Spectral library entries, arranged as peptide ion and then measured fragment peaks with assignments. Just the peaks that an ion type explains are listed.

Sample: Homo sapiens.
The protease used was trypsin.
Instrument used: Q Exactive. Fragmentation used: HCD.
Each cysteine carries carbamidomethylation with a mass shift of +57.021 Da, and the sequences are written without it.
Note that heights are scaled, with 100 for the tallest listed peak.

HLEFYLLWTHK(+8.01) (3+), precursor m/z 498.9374
(120.081, 100) <immonium F>
(136.075, 75) <immonium Y>
(110.072, 61) <immonium H>
(251.149, 42) <b2>
(690.317, 25) <b5>
(292.186, 22) <y2>
(137.116, 19) <y1-H2O>
(380.191, 12) <b3>
(527.259, 12) <b4>
(155.127, 12) <y1>
(579.313, 12) <y4>
(159.091, 11) <immonium W>
(223.155, 11) <a2>
(274.175, 11) <y2-H2O>
(393.232, 11) <y3>
(239.112, 10) <int TH>
(211.119, 8) <int TH-CO>
(362.182, 7) <b3-H2O>
How sure: 99%

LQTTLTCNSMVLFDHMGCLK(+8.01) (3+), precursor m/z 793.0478
(242.149, 100) <b2>
(1128.538, 56) <y9>
(120.081, 51) <immonium F>
(753.359, 48) <y6>
(1015.453, 46) <y8>
(225.123, 45) <b2-NH3>
(868.385, 35) <y7>
(1227.604, 33) <y10>
(485.263, 29) <y4>
(104.053, 27) <immonium M>
(616.301, 26) <y5>
(155.127, 22) <y1>
(185.091, 22) <int TT-H2O>
(187.144, 22) <int TL-CO>
(101.071, 19) <immonium Q>
(137.116, 19) <y1-H2O>
(262.085, 19) <int TC>
(215.138, 19) <int TL>
(203.102, 16) <int TT>
(110.071, 15) <immonium H>
(343.197, 14) <b3>
(1358.644, 13) <y11>
(275.080, 13) <int CN>
(133.043, 13) <immonium C(cam)>
(362.113, 13) <int CNS>
(426.237, 12) <b4-H2O>
(197.128, 11) <int TL-H2O>
(377.183, 11) <y6++>
(230.113, 11) <int QT>
(325.186, 10) <b3-H2O>
(212.102, 9) <int QT-H2O>
(268.210, 9) <y2>
(214.154, 9) <a2>
(202.081, 8) <int NS>
(910.905, 8) <y15++>
How sure: 99%